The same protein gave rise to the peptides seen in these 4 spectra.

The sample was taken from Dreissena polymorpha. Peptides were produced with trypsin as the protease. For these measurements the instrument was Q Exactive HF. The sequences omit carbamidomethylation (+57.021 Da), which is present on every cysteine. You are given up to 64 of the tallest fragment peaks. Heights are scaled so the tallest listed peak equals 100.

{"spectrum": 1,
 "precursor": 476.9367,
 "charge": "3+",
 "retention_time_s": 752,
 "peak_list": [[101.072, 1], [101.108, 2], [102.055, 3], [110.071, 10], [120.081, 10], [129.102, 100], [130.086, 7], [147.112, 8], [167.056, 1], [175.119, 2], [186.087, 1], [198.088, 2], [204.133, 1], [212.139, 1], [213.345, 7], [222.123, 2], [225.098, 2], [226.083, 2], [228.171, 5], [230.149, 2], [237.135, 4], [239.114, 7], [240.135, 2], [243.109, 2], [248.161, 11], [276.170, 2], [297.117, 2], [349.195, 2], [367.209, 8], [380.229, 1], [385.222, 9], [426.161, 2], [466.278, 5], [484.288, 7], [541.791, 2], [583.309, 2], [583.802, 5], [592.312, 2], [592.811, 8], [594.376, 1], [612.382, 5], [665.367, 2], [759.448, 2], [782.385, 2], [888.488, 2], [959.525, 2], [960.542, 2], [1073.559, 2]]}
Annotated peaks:
147.112	y1 +K
248.161	y2 +T
385.222	y3 +H
484.288	y4 +V
612.382	y5 +K
759.448	y6 +F
380.229	y6 2+
888.488	y7 +E
959.525	y8 +A
1073.559	y9 +N
665.367	y11 2+ +KQ
228.171	b2 +VK
129.102	y1-H2O
130.086	y1-NH3
230.149	y2-H2O
367.209	y3-H2O
466.278	y4-H2O
594.376	y5-H2O
592.312	y10-H2O 2+
592.811	y10-NH3 2+
186.087	int. NA
237.135	int. VH
239.114	int. HT
243.109	int. QN
276.170	int. FK
101.072	immonium Q
101.108	immonium K
102.055	immonium E
110.071	immonium H
120.081	immonium F
Peptide: VKQNAEFKVHTK [confident]

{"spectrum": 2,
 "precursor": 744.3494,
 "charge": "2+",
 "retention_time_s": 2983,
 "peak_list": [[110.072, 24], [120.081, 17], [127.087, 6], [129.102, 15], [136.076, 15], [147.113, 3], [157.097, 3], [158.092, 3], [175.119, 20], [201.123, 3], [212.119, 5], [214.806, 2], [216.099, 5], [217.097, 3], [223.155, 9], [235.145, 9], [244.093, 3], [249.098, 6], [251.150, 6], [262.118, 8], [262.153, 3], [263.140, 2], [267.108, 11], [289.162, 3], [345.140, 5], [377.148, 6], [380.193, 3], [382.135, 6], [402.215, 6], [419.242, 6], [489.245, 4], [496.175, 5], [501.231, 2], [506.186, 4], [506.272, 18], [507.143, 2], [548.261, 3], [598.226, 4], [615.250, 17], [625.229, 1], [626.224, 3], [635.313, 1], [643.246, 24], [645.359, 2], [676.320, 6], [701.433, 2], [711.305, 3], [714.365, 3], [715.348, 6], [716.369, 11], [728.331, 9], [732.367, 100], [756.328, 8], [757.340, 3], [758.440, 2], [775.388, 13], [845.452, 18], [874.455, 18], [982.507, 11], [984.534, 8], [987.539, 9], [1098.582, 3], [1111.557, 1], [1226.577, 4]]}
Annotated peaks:
175.119	y1 +R
419.242	y3 +PF
506.272	y4 +S
635.313	y5 +E
732.367	y6 +P
845.452	y7 +I
982.507	y8 +H
1111.557	y9 +E
1226.577	y10 +D
262.118	b2 +FN
377.148	b3 +D
506.186	b4 +E
643.246	b5 +H
756.328	b6 +I
158.092	y1-NH3
402.215	y3-NH3
489.245	y4-NH3
714.365	y6-H2O
715.348	y6-NH3
625.229	b5-H2O
626.224	b5-NH3
615.250	a5
728.331	a6
223.155	int. HI-CO
249.098	int. EH-H2O
251.150	int. HI
267.108	int. EH
380.193	int. EHI
382.135	int. DEH
496.175	int. NDEH
110.072	immonium H
120.081	immonium F
Peptide: FNDEHIPESPFR [confident]

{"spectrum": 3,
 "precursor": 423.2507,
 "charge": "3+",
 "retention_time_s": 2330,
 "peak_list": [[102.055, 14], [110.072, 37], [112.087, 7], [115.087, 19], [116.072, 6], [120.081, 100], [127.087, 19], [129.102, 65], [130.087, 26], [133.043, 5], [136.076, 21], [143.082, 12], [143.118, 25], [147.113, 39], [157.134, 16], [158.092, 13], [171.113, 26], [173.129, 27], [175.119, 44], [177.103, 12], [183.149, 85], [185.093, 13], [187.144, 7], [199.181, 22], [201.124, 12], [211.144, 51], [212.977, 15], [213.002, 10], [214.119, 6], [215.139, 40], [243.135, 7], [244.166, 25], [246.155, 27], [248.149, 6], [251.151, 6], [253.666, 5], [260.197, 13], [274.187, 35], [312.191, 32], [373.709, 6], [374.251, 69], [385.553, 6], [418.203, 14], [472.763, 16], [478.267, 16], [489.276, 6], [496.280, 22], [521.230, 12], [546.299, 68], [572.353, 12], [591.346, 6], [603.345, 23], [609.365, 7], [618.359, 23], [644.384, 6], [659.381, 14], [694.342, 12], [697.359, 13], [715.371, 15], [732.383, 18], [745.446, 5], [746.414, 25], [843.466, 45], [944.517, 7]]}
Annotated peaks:
147.113	y1 +K
374.251	y3 +AR
489.276	y4 +D
546.299	y5 +G
659.381	y6 +I
746.414	y7 +S
373.709	y7 2+
843.466	y8 +P
944.517	y9 +T
472.763	y9 2+
385.553	y11 3+ +PI
211.144	b2 +IP
609.365	b6
129.102	y1-H2O
130.087	y1-NH3
591.346	b6-H2O
183.149	a2
312.191	int. PIT
112.087	immonium R-NH3
Peptide: IPITPSIGDARK [confident]

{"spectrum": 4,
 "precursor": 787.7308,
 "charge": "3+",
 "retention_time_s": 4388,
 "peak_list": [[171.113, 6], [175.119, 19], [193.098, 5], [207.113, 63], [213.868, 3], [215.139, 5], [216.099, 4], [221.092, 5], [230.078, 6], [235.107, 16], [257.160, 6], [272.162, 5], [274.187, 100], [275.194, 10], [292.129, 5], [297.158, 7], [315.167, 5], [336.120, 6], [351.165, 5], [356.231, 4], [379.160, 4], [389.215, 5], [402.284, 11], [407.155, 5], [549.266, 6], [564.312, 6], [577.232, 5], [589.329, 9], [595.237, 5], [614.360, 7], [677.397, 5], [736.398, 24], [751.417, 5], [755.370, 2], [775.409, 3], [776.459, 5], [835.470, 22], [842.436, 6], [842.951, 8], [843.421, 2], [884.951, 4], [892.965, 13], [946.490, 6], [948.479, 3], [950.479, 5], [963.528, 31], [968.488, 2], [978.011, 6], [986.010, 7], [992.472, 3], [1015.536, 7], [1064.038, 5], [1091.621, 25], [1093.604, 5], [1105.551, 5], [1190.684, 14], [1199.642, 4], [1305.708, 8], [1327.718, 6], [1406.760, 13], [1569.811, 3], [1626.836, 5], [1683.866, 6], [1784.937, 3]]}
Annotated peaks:
175.119	y1 +R
274.187	y2 +V
389.215	y3 +D
589.329	y5 +TV
736.398	y6 +F
835.470	y7 +V
963.528	y8 +Q
1091.621	y9 +K
1190.684	y10 +V
1305.708	y11 +D
1406.760	y12 +T
1569.811	y13 +Y
1626.836	y14 +G
1683.866	y15 +G
842.436	y15 2+
1784.937	y16 +T
892.965	y16 2+
978.011	y18 2+ +GL
1064.038	y20 2+ +GD
235.107	b2 +AY
292.129	b3 +G
407.155	b4 +D
257.160	y2-NH3
946.490	y8-NH3
207.113	a2
379.160	a4
171.113	int. GL
193.098	int. YG-CO
215.139	int. LT
216.099	int. TGG
221.092	int. YG
230.078	int. GDG
272.162	int. GLT
336.120	int. YGD
356.231	int. VKQ
Peptide: AYGDGLTGGYTDVKQVFTVDVR [confident]

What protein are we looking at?
Uncharacterized protein (DPMN_118122, A0A9D4JN80).